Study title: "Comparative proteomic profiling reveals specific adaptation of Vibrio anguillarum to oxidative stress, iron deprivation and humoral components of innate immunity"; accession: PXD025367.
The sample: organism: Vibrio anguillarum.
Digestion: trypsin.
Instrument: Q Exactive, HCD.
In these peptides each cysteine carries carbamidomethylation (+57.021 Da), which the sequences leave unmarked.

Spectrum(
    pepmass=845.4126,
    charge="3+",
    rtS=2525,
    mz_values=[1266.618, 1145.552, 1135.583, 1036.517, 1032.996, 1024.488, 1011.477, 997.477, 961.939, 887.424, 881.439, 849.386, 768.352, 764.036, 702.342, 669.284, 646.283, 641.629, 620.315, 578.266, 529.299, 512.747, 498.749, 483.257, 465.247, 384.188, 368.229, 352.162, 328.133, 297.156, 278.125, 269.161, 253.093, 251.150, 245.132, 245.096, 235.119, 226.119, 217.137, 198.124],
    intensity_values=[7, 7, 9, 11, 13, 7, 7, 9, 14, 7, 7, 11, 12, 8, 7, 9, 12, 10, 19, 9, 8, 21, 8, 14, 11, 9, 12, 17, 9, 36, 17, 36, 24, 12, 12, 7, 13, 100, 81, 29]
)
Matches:
* IMPQASFDQLHMVSETVHDVLH - very strong, 99%
Precursor error: +2.6 ppm
Explained intensity: 54%
Cleavages seen: 11 of 21
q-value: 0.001
Neutral mass: 2533.216 Da
Cleavage: one end was not made by the enzyme
Order not shown by the fragments: I1-M2, P3-Q4, S6-L10, S14-V17, L21-H22
Peaks accounted for: a2 at 217.137, b2 at 245.132, y2-H2O at 251.150, y2 at 269.161, internal-PQA at 297.156, internal-VHD at 352.162, y3 at 368.229, internal-PQAS at 384.188, y4-H2O at 465.247, y4 at 483.257, y5 at 620.315, internal-PQASFD at 646.283, y12^2+ at 702.342, y20^3+ at 764.036, b15-NH3^2+ at 849.386, y17^2+ at 997.477, y18-NH3^2+ at 1024.488, y18^2+ at 1032.996, y9 at 1036.517, y10 at 1135.583, y20^2+ at 1145.552, y11 at 1266.618